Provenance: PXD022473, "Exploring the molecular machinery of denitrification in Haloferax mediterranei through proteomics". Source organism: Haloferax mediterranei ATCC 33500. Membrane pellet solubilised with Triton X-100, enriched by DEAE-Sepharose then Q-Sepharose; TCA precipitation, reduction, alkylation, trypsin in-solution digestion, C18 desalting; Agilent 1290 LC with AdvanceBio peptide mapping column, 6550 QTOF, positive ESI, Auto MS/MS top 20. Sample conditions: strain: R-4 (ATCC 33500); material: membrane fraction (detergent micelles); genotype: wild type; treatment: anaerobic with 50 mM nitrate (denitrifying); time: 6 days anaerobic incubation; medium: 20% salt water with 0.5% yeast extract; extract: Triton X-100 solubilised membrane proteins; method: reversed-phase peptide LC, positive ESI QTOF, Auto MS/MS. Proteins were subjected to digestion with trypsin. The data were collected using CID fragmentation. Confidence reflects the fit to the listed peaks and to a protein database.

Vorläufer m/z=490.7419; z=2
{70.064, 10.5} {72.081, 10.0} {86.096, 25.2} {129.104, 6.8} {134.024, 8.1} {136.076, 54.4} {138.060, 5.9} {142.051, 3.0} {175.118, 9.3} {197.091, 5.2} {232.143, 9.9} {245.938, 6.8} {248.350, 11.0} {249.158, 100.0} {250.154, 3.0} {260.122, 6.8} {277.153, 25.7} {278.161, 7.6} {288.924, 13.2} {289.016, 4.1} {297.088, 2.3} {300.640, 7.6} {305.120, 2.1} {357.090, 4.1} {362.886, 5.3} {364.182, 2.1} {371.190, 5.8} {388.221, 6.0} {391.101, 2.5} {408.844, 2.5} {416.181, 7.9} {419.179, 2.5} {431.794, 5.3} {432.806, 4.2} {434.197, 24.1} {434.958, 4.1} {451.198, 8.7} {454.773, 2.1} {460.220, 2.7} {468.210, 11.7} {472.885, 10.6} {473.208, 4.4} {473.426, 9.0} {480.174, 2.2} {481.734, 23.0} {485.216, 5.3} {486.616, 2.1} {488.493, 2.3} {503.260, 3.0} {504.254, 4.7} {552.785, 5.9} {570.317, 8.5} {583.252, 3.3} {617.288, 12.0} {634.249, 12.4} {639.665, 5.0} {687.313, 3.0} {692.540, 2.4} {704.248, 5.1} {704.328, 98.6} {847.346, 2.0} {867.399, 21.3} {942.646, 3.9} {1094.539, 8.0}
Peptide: LYSNDGVGR
Confidence in the match: 99%
PTMs: none; Theoretical neutral mass: 979.4723 Da; Mass error: -3.1 ppm; Matched intensity: 63%; Backbone bonds with an ion: 7 of 8; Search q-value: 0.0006; Protein: Methyltransferase domain-containing protein (C439_06805, M0J3F6); Observed mass: 979.469 Da
Peak labels: immonium V (72.081); immonium L/I (86.096); immonium Y (136.076); y1 (175.118); y2 (232.143); a2 (249.158); b2 (277.153); y6-NH3++ (300.640); b3 (364.182); y4 (388.221); y8++ (434.197); b4-H2O (460.220); parent-H2O++ (481.734); y5 (503.260); y6 (617.288); y7-NH3 (687.313); y7 (704.328); y8 (867.399)